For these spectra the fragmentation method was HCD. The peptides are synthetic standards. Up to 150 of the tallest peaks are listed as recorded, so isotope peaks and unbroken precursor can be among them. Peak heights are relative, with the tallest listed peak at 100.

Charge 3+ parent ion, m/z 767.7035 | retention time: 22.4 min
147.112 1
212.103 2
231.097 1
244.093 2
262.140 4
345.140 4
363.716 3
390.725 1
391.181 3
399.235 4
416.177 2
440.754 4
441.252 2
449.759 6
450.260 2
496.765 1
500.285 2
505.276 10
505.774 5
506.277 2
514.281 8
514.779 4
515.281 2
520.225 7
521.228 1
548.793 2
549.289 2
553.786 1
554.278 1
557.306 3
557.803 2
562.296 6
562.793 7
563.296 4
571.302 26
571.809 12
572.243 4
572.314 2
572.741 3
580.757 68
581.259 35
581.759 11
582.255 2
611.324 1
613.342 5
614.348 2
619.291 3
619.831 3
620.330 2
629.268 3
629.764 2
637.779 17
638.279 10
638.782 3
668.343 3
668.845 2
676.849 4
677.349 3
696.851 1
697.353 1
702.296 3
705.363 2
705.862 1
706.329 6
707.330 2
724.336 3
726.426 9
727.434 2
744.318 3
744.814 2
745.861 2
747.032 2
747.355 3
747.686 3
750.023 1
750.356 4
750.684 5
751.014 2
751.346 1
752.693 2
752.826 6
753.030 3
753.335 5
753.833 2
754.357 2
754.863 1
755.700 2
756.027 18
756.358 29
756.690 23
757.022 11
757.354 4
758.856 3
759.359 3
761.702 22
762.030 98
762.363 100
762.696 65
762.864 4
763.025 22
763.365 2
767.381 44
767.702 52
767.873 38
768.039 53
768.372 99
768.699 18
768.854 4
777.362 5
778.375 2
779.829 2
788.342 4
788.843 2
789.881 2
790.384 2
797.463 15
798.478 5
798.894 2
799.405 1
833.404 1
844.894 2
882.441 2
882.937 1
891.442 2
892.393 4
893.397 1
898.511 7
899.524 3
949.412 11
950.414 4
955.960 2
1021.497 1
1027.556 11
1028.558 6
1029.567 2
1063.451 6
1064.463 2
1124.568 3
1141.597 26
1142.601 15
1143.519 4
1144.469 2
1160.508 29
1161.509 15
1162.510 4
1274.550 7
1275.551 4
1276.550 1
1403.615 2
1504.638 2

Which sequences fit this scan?
  LRNTQLATENPNGDASVEEDK (prob. 0.99)

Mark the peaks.
y1 147.112
NP internal 212.103
TE internal 231.097
EN internal 244.093
y2 262.140
TEN internal 345.140
b6++ 363.716
b7-NH3++ 390.725
y3 391.181
b7++ 399.235
ATEN internal 416.177
b8-H2O++ 440.754
b8-H2O++ iso1 441.252
b8++ 449.759
b8++ iso1 450.260
b9-H2O++ 505.276
b9-H2O++ iso1 505.774
b9-H2O++ iso2 506.277
b9++ 514.281
b9++ iso1 514.779
b9++ iso2 515.281
y4 520.225
y4 iso1 521.228
b10-H2O++ 562.296
b10-NH3++ 562.793
b10-NH3++ iso1 563.296
b10++ 571.302
y11-NH3++ 572.243
y11-NH3++ iso1 572.741
y11++ 580.757
y11++ iso1 581.259
y11++ iso2 581.759
y11++ iso3 582.255
b5 613.342
b5 iso1 614.348
y5 619.291
b11++ 619.831
b11++ iso1 620.330
y12-NH3++ 629.268
y12-NH3++ iso1 629.764
y12++ 637.779
y12++ iso1 638.279
y12++ iso2 638.782
b12-NH3++ 668.343
b12-NH3++ iso1 668.845
b12++ 676.849
b12++ iso1 677.349
b13-NH3++ 696.851
b13-NH3++ iso1 697.353
y13++ 702.296
b13++ 705.363
b13++ iso1 705.862
y6 706.329
y6 iso1 707.330
b6 726.426
b6 iso1 727.434
y14-NH3++ 744.318
y14-NH3++ iso1 744.814
y14++ 752.826
y14++ iso1 753.335
y14++ iso2 753.833
b14-NH3++ 754.357
b14-NH3++ iso1 754.863
y7-H2O 759.359
p-H2O+++ 761.702
p-NH3+++ 762.030
p-NH3+++ iso1 762.363
p-NH3+++ iso2 762.696
p-NH3+++ iso3 763.025
p+++ 767.702
p+++ iso1 768.039
p+++ iso2 768.372
y7 777.362
y15-NH3++ 779.829
y15++ 788.342
y15++ iso1 788.843
b15-NH3++ 789.881
b15-NH3++ iso1 790.384
b7 797.463
b17-H2O++ 882.441
b17-H2O++ iso1 882.937
b17++ 891.442
y8 892.393
y8 iso1 893.397
b8 898.511
y9 949.412
y9 iso1 950.414
b18++ 955.960
b9 1027.556
b9 iso1 1028.558
b9 iso2 1029.567
y10 1063.451
y10 iso1 1064.463
b10-NH3 1124.568
b10 1141.597
b10 iso1 1142.601
y11 1160.508
y11 iso1 1161.509
y11 iso2 1162.510
y12 1274.550
y12 iso1 1275.551
y12 iso2 1276.550
y14 1504.638

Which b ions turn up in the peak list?
b5, b6, b7, b8, b9, b10, b11, b12, b13, b17 and b18.

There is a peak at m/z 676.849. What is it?
m/z 676.849: b12++, the first 12 residues (LRNTQLATENPN), charge 2+.